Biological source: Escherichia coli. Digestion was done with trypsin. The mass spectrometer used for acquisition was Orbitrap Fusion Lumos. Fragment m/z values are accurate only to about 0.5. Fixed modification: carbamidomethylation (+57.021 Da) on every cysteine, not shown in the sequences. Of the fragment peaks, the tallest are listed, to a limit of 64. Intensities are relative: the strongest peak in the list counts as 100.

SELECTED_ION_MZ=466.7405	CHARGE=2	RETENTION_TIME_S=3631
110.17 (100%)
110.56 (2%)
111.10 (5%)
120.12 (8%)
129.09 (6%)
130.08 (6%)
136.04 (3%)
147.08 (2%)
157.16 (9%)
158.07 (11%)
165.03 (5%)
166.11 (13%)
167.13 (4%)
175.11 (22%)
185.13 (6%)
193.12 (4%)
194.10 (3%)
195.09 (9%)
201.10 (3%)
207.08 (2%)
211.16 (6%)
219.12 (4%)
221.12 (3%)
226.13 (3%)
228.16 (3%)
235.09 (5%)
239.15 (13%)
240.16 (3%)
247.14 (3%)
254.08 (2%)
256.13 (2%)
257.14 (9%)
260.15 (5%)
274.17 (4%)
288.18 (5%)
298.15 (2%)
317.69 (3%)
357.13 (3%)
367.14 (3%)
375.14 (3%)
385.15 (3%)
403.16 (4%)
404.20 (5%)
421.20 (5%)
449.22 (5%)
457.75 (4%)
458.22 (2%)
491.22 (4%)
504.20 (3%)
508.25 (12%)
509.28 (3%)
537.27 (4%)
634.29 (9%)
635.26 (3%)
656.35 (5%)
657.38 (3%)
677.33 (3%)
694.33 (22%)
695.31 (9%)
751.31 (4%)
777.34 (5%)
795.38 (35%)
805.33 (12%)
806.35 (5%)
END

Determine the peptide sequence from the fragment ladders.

Neutral precursor mass: 931.466 Da, from m/z 466.7405 at charge 2+.

y ladder as read from the C-terminus, with water plus a proton (19.018) as the base:
y1 175.11: +156.09 = R
y2 274.17: +99.06 = V
y3 421.20: +147.03 = F
y4 508.25: +87.05 = S
y5 694.33: +186.08 = W
y6 795.38: +101.05 = T
From the last y ion up to MH+: 137.09 = H

It matches HTWSFVR, which is 931.466 Da by calculation.

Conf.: very high, 99%
Peak labels: 175.11 y1, 274.17 y2, 421.20 y3, 508.25 y4, 694.33 y5, 795.38 y6, 239.15 b2, 157.16 y1-18, 158.07 y1-17, 256.13 y2-18, 257.14 y2-17, 404.20 y3-17, 491.22 y4-17, 677.33 y5-17, 777.34 y6-18, 221.12 b2-18, 211.16 a2, 120.12 imm(F), 509.28 y4 isotope, 695.31 y5 isotope